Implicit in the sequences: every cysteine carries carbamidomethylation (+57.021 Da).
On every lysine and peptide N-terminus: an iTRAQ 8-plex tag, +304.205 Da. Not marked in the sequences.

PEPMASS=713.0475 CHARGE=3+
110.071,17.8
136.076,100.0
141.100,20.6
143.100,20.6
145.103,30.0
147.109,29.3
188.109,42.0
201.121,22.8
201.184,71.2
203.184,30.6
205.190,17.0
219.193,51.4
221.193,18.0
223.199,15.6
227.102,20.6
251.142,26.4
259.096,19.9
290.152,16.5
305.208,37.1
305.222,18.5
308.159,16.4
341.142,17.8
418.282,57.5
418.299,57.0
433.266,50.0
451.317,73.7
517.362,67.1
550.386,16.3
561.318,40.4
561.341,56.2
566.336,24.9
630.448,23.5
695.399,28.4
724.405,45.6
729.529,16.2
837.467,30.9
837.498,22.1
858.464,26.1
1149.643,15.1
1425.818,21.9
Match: QQYLVDIDYEDK
Certainty: 0.99
Mods: only the fixed ones | Error: +0.3 ppm | Protein: Uncharacterized protein (Ahy_A02g005610, A0A445E7D0) | Position in protein: 193-204 | Taxon: Arachis hypogaea | Stretches of unproven order: V5-D8
Interpreted peaks:
110.071,17.8 [n/a]
136.076,100.0 [Imm-Y]
141.100,20.6 [n/a]
143.100,20.6 [n/a]
145.103,30.0 [n/a]
147.109,29.3 [n/a]
188.109,42.0 [n/a]
201.121,22.8 [n/a]
201.184,71.2 [n/a]
203.184,30.6 [n/a]
205.190,17.0 [n/a]
219.193,51.4 [n/a]
221.193,18.0 [n/a]
223.199,15.6 [n/a]
227.102,20.6 [n/a]
251.142,26.4 [n/a]
259.096,19.9 [n/a]
290.152,16.5 [n/a]
305.208,37.1 [n/a]
305.222,18.5 [n/a]
308.159,16.4 [n/a]
341.142,17.8 [n/a]
418.282,57.5 [n/a]
418.299,57.0 [n/a]
433.266,50.0 [b1]
451.317,73.7 [y1]
517.362,67.1 [n/a]
550.386,16.3 [n/a]
561.318,40.4 [n/a]
561.341,56.2 [b2]
566.336,24.9 [y2]
630.448,23.5 [n/a]
695.399,28.4 [y3]
724.405,45.6 [b3]
729.529,16.2 [n/a]
837.467,30.9 [b4]
837.498,22.1 [n/a]
858.464,26.1 [y4]
1149.643,15.1 [n/a]
1425.818,21.9 [n/a]

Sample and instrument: This one is from Arachis hypogaea. Sample conditions: run type: fraction series; material: shell; extract: high-pH reversed-phase peptide fraction; itraq channels: mixed treatment conditions. Digestion enzyme: trypsin. Which instrument? TripleTOF 5600.